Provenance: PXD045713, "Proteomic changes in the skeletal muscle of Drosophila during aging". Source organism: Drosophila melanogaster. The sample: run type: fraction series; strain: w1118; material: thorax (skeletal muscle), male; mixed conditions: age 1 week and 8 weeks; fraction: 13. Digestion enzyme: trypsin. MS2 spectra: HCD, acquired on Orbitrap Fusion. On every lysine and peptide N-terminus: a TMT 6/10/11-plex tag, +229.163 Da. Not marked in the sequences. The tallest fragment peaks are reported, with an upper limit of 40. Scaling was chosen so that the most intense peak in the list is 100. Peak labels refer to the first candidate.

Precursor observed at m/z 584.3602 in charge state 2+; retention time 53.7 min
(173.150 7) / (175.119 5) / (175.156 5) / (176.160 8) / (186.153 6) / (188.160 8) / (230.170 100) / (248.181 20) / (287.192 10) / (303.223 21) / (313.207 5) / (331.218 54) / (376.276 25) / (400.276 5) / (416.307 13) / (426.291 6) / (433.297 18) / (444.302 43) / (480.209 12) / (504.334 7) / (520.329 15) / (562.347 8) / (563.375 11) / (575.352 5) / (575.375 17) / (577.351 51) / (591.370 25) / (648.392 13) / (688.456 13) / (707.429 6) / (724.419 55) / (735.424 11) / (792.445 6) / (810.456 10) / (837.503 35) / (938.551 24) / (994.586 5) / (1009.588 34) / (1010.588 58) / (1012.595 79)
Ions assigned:
230.170  whole tag
303.223  a1
331.218  b1
376.276  y1
416.307  a2
426.291  b2-H2O
433.297  y2
444.302  b2
520.329  y3
563.375  a3
575.352  precursor-H2O²⁺
577.351  y4
591.370  b3
648.392  b4
707.429  a5
724.419  y5
735.424  b5
792.445  b6
837.503  y6
Proposed peptides:
1) TLFGSGK 0.99
Modifications: only the fixed ones; Calculated mass: 1166.7065 Da; Precursor mass error: -0.6 ppm; Bonds covered: 6 of 6; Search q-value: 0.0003; Measured neutral mass: 1166.706 Da; Order not shown by the fragments: none